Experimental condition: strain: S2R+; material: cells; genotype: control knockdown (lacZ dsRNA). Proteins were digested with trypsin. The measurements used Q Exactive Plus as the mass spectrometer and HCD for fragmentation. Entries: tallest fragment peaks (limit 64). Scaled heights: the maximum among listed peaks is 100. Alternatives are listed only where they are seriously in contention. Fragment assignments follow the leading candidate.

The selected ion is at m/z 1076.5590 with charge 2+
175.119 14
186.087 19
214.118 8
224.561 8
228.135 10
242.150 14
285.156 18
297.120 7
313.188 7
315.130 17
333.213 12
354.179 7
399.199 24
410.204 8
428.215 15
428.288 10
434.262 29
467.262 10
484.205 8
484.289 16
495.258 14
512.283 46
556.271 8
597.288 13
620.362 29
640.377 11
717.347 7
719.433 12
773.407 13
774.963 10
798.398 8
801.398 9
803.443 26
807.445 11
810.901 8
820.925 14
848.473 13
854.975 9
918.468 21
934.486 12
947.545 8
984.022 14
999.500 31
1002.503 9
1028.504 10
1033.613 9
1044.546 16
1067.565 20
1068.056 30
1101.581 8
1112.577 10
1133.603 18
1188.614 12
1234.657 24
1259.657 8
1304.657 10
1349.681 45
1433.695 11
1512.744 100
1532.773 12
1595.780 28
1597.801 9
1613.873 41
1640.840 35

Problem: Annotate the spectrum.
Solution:
| m/z | ion |
|---|---|
| 333.213 | y3 +SVK |
| 434.262 | y4 +T |
| 620.362 | y6 +SV |
| 719.433 | y7 +V |
| 848.473 | y8 +E |
| 947.545 | y9 +V |
| 1133.603 | y11 +GE |
| 1234.657 | y12 +T |
| 1349.681 | y13 +D |
| 1512.744 | y14 +Y |
| 1640.840 | y15 +K |
| 820.925 | y15(2+) |
| 934.486 | y17(2+) +NL |
| 984.022 | y18(2+) +V |
| 186.087 | b2 +AN |
| 285.156 | b3 +V |
| 399.199 | b4 +N |
| 512.283 | b5 +L |
| 640.377 | b6 +K |
| 803.443 | b7 +Y |
| 918.468 | b8 +D |
| 1304.657 | b12 |
| 1433.695 | b13 +E |
| 717.347 | b13(2+) |
| 1532.773 | b14 +V |
| 495.258 | b5-NH3 |
| 801.398 | b15-H2O(2+) |
| 484.289 | a5 |
| 1067.565 | parent-H2O(2+) |
| 1068.056 | parent-NH3(2+) |
| 214.118 | NV internal |
| 228.135 | NL internal |

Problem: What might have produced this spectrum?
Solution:
  ANVNLKYDTGEVEVSVTSVK, probability 99%

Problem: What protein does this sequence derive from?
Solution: Aspartyl-tRNA synthetase, mitochondrial, isoform D (AspRS-m, M9PDL2), residues 365 to 384.

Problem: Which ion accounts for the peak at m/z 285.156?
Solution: At m/z 285.156: b3, corresponding to the first 3 residues (ANV), charge 1+.

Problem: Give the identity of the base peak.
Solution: Ion y14 is the peak at m/z 1512.744: the last 14 residues (YDTGEVEVSVTSVK), charge 1+.